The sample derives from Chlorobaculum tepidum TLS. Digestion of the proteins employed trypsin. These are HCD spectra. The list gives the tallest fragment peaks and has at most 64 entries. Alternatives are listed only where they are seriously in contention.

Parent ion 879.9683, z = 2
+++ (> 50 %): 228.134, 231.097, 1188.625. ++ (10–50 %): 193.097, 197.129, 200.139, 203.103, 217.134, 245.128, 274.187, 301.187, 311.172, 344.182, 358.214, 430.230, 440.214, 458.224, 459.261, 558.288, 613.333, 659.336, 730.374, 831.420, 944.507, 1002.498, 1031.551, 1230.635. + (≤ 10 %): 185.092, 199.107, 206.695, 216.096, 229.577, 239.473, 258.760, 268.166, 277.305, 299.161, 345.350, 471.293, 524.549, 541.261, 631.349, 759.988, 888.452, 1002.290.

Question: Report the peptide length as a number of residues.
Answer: Length: 16 residues.

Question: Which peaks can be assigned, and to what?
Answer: y3 = 301.187, y4 = 430.230, y5 = 558.288, y6 = 659.336, y7 = 730.374, y8 = 831.420, y9 = 944.507, y11 = 1188.625, b2 = 231.097, b3 = 344.182, b4 = 458.224, y5-NH3 = 541.261, b4-H2O = 440.214, a2 = 203.103, internal IN-CO = 200.139, internal PF-CO = 217.134, internal IN = 228.134, internal PF = 245.128, internal LPF = 358.214, internal PFIT = 459.261, internal PFITAT = 631.349

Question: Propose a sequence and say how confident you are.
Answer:
  TEINLPFITATQEGPK (almost certain)

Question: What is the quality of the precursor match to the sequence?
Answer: The mass error is +1.2 ppm, as the calculated m/z is 879.9673.

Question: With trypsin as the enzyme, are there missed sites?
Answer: No missed cleavages.

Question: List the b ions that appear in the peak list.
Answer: b2, b3 and b4.

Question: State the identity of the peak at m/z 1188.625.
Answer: Ion: y11. m/z: 1188.625. Corresponds to the last 11 residues (PFITATQEGPK), charge 1+.